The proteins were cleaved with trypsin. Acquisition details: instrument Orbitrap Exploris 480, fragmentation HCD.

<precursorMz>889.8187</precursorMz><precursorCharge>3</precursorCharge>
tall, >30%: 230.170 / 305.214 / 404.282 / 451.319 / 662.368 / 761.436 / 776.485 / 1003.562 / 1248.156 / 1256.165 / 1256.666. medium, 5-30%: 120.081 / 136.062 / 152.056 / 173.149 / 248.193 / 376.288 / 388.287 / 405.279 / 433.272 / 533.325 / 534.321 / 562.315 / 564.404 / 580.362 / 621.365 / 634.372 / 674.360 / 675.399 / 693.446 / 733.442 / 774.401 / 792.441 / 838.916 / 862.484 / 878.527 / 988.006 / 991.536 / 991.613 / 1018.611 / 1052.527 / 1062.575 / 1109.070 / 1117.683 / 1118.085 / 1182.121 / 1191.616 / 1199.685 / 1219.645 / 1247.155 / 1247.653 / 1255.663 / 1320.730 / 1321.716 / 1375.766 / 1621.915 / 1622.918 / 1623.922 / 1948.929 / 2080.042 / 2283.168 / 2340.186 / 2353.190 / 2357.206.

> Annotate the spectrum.
451.319: y1, 305.214: cleaved tag, 562.315: b2, 433.272: b1, 564.404: y2, 675.399: b3, 878.527: y5, 1052.527: b16^2, 693.446: y3, 991.613: y6, 405.279: a1, 1118.085: y17^2, 1191.616: b8, 988.006: b15^2, 838.916: b12^2, 534.321: a2, 1109.070: b17^2, 774.401: b11^2, 991.536: b6, 1062.575: b7, 1320.730: y9, 674.360: b9^2

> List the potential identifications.
[+304.2071]-QELTSQAERAEELGQELK[+304.2071]
How sure: very high, 99%
Competing matches: none
Probable co-eluting peptide: [+304.2071]-VEEVELPVEK[+304.2071]/2 at m/z 890.02, with 533.325: b2, 580.362: y2, 662.368: b3, 761.436: b4, 776.485: y4, 1003.562: b6, 1018.611: y6, 1117.683: y7, 1199.685: b8, 1375.766: y9